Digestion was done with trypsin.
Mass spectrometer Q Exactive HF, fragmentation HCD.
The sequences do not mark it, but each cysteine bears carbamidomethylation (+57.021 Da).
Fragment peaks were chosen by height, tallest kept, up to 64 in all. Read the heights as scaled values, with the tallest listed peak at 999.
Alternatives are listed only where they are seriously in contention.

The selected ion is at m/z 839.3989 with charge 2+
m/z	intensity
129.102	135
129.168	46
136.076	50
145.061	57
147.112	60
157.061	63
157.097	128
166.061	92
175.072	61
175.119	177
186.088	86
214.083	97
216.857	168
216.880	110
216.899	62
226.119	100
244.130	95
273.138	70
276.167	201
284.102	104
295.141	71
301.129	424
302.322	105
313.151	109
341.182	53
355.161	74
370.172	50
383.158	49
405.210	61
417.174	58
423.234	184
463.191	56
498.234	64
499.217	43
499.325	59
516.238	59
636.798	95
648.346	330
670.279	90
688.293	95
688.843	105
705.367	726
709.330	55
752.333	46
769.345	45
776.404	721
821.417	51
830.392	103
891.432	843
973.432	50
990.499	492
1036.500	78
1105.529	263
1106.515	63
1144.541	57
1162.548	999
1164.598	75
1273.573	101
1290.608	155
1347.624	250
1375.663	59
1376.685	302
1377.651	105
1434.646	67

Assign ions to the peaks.
  175.119 y(1) +R
  276.167 y(2) +T
  423.234 y(3) +F
  648.346 y(5) +PQ
  705.367 y(6) +G
  776.404 y(7) +A
  891.432 y(8) +D
  990.499 y(9) +V
  1105.529 y(10) +D
  1162.548 y(11) +G
  1290.608 y(12) +Q
  1347.624 y(13) +G
  1434.646 y(14) +S
  157.097 b(2) +VG
  244.130 b(3) +S
  516.238 b(6) +SGQ
  688.293 b(8) +GD
  973.432 b(11) +VDA
  1144.541 y(11)-H2O
  1273.573 y(12)-NH3
  636.798 y(12)-H2O^2+
  226.119 b(3)-H2O
  313.151 b(4)-H2O
  370.172 b(5)-H2O
  498.234 b(6)-H2O
  499.217 b(6)-NH3
  670.279 b(8)-H2O
  769.345 b(9)-H2O
  129.102 a(2)
  830.392 precursor-H2O^2+
  145.061 int. GS
  157.061 int. SS-H2O
  175.072 int. SS
  186.088 int. GQ

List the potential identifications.
VGSSGQGDVDAGPQFTR - high

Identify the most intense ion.
You are looking at y(11) at m/z 1162.548, which corresponds to the last 11 residues (GDVDAGPQFTR), charge 1+.